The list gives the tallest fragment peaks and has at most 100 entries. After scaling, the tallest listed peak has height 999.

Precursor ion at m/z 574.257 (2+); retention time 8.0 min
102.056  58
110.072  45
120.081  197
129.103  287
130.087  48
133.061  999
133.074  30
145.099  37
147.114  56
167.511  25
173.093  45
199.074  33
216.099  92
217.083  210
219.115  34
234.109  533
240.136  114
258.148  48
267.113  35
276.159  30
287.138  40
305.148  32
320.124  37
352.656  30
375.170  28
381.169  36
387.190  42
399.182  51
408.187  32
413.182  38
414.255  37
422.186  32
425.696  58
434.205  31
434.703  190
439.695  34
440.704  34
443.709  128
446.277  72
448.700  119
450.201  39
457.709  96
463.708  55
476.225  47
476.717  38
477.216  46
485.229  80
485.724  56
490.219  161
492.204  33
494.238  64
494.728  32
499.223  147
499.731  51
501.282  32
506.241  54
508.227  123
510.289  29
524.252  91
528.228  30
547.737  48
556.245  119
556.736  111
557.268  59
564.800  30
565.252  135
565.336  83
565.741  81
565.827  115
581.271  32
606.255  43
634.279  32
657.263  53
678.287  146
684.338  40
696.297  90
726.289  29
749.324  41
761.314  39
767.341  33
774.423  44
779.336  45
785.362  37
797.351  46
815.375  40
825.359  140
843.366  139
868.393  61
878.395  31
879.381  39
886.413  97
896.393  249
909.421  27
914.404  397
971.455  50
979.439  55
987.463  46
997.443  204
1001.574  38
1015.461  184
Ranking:
1. EKEHGDFATN (prob. 99%)
Modifications: none | Molecular formula: C48H70N14O19 | Cleavages seen: 8 of 9 | Order taken from the database: E1-K2
Labelled peaks: 102.056 (a(1)); 110.072 (H immonium); 120.081 (F immonium); 133.061 (y(1)); 145.099 (int(AT-CO)); 173.093 (int(AT)); 216.099 (y(2)-H2O); 217.083 (y(2)-NH3); 219.115 (int(FA)); 234.109 (y(2)); 240.136 (b(2)-H2O); 258.148 (b(2)); 267.113 (int(EH)); 287.138 (y(3)-H2O); 305.148 (y(3)); 320.124 (int(GDF)); 381.169 (y(7)²⁺); 387.190 (b(3)); 413.182 (b(7)-H2O²⁺); 422.186 (b(7)²⁺); 434.205 (y(4)-H2O); 448.700 (b(8)-H2O²⁺); 457.709 (b(8)²⁺); 499.223 (b(9)-H2O²⁺); 506.241 (b(4)-H2O); 508.227 (b(9)²⁺); 524.252 (b(4)); 565.252 (precursor-H2O²⁺); 565.741 (precursor-NH3²⁺); 581.271 (b(5)); 606.255 (y(6)-H2O); 678.287 (b(6)-H2O); 696.297 (b(6)); 761.314 (y(7)); 815.375 (a(7)); 825.359 (b(7)-H2O); 843.366 (b(7)); 886.413 (a(8)); 896.393 (b(8)-H2O); 914.404 (b(8)); 987.463 (a(9)); 997.443 (b(9)-H2O); 1015.461 (b(9))

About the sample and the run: The specimen is from Desulfofundulus sp. TPOSR. The peptides result from digestion with trypsin. Acquisition: HCD on Orbitrap Exploris 480.